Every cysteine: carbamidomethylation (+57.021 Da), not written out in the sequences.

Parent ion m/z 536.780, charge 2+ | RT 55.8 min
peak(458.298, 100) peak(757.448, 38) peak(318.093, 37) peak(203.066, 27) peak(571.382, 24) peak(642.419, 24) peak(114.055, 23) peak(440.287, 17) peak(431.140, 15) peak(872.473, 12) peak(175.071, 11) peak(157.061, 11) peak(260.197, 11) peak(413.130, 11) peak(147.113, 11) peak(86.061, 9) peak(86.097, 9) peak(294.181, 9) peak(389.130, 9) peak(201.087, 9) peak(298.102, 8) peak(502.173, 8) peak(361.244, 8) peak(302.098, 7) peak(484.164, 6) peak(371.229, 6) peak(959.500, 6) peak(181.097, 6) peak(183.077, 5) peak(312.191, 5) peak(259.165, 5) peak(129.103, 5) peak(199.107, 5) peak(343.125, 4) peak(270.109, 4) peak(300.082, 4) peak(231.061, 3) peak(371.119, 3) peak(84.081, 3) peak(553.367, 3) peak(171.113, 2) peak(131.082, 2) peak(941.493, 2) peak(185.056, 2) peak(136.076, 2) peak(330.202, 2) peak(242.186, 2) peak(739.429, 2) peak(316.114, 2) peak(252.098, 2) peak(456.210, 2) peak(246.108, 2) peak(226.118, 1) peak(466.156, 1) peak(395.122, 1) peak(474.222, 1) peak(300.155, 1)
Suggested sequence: (+42.01)-ASDDALPTLK
Confidence: 99%
Could also be: n/a
Modifications: acetylation on the N-terminus; Theoretical neutral mass: 1071.5448 Da; Share of listed intensity explained: 91%; Backbone bonds with an ion: 9 of 9; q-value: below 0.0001; Protein match: Uncharacterized protein (SMACR_07021, A0A8S8ZXA7); Organism: Sordaria macrospora; Observed mass: 1071.545 Da
Identified fragments: 84.08 K-NH3 immonium, 86.06 a1, 86.10 L/I immonium, 114.06 b1, 129.10 y1-H2O, 147.11 y1, 171.11 internal PT-CO, 175.07 internal SD-CO, 181.10 internal PT-H2O, 183.08 b2-H2O, 185.06 internal SD-H2O, 199.11 internal PT, 201.09 b2, 203.07 internal SD, 231.06 internal DD, 242.19 y2-H2O, 260.20 y2, 294.18 internal LPT-H2O, 298.10 b3-H2O, 300.08 internal SDD-H2O, 300.16 internal DAL, 302.10 internal DDA, 312.19 internal LPT, 316.11 b3, 318.09 internal SDD, 361.24 y3, 389.13 internal SDDA, 413.13 b4-H2O, 431.14 b4, 440.29 y4-H2O, 458.30 y4, 484.16 b5-H2O, 502.17 b5, 553.37 y5-H2O, 571.38 y5, 642.42 y6, 739.43 y7-H2O, 757.45 y7, 872.47 y8, 941.49 y9-H2O, 959.50 y9

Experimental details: Source organism: Sordaria macrospora. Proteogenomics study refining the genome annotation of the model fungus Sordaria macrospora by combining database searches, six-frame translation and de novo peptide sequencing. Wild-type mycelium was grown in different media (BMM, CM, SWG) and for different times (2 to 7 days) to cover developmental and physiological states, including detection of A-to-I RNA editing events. Cleavage enzyme: trypsin.